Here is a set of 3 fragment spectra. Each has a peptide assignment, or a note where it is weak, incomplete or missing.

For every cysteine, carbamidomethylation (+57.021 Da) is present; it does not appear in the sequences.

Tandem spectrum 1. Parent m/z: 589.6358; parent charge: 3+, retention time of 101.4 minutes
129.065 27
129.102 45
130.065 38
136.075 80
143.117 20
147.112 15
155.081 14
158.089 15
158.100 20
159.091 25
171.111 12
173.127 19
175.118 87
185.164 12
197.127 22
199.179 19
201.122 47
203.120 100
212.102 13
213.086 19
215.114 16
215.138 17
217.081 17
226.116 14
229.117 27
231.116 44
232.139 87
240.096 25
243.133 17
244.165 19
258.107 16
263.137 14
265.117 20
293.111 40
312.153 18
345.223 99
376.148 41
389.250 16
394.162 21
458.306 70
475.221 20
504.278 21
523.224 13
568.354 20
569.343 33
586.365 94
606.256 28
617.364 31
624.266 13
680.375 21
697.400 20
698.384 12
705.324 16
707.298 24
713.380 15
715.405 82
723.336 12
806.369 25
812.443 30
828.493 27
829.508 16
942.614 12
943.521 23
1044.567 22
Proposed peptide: MVYETVTDIEQLLGR - 99%
Fragment ions: 175.118 = y1 +R, 232.139 = y2 +G, 345.223 = y3 +L, 458.306 = y4 +L, 586.365 = y5 +Q, 715.405 = y6 +E, 828.493 = y7 +I, 943.521 = y8 +D, 1044.567 = y9 +T, 231.116 = b2 +MV, 523.224 = b4 +YE, 624.266 = b5 +T, 723.336 = b6 +V, 158.089 = y1-NH3, 215.114 = y2-NH3, 569.343 = y5-NH3, 697.400 = y6-H2O, 698.384 = y6-NH3, 606.256 = b5-H2O, 705.324 = b6-H2O, 806.369 = b7-H2O, 203.120 = a2, 143.117 = internal LG-CO, 171.111 = internal LG, 173.127 = internal TV-CO, 201.122 = internal TV, 215.138 = internal IE-CO, 217.081 = internal TD, 229.117 = internal DI, 240.096 = internal EQ-H2O, 243.133 = internal IE, 258.107 = internal EQ, 263.137 = internal VY, 265.117 = internal YE-CO, 293.111 = internal YE, 376.148 = internal YET-H2O, 394.162 = internal YET, 136.075 = imm Y

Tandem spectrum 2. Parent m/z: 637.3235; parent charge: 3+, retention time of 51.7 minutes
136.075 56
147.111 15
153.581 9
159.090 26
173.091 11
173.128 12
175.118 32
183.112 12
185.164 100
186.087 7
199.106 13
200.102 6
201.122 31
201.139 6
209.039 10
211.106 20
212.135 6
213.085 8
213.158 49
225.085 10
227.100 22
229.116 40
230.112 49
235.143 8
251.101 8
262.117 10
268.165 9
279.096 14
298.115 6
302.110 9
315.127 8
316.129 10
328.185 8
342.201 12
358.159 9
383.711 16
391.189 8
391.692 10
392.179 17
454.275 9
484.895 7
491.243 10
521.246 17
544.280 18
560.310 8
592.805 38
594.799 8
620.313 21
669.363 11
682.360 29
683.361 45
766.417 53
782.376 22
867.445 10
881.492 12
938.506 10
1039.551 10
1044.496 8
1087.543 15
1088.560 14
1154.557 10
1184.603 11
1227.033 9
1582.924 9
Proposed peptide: LVEVEWDTATPSQHAVK - 99%
Fragment ions: 147.111 = y1 +K, 454.275 = y4 +HAV, 669.363 = y6 +SQ, 766.417 = y7 +P, 383.711 = y7²⁺, 938.506 = y9 +AT, 1039.551 = y10 +T, 213.158 = b2 +LV, 342.201 = b3 +E, 185.164 = a2, 328.185 = internal VEV, 358.159 = internal EVE, 521.246 = internal PSQHA, 620.313 = internal PSQHAV, 159.090 = imm W

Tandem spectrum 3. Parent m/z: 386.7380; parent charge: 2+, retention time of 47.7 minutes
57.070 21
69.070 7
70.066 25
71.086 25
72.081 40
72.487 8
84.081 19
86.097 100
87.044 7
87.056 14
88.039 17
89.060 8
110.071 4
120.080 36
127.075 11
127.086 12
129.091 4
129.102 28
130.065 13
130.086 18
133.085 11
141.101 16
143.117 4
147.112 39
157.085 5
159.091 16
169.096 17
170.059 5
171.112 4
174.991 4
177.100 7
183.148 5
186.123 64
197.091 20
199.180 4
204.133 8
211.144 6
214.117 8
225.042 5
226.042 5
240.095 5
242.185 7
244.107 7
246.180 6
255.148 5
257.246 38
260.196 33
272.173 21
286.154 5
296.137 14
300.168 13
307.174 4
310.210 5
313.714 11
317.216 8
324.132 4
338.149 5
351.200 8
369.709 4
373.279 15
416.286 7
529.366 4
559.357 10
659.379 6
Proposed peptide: IGIGWVK - 65%
Fragment ions: 147.112 = y1 +K, 246.180 = y2 +V, 659.379 = y6, 171.112 = b2 +IG, 129.102 = y1-H2O, 130.086 = y1-NH3, 143.117 = a2, 72.081 = imm V, 84.081 = imm K-NH3, 86.097 = imm L/I, 159.091 = imm W

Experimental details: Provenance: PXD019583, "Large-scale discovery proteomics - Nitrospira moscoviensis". The sample under study is from Nitrospira moscoviensis. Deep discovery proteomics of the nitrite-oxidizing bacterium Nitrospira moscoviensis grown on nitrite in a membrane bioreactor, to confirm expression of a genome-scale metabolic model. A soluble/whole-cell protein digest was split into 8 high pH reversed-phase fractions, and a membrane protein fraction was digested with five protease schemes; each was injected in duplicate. Cleaved with trypsin. Instrument: Q Exactive.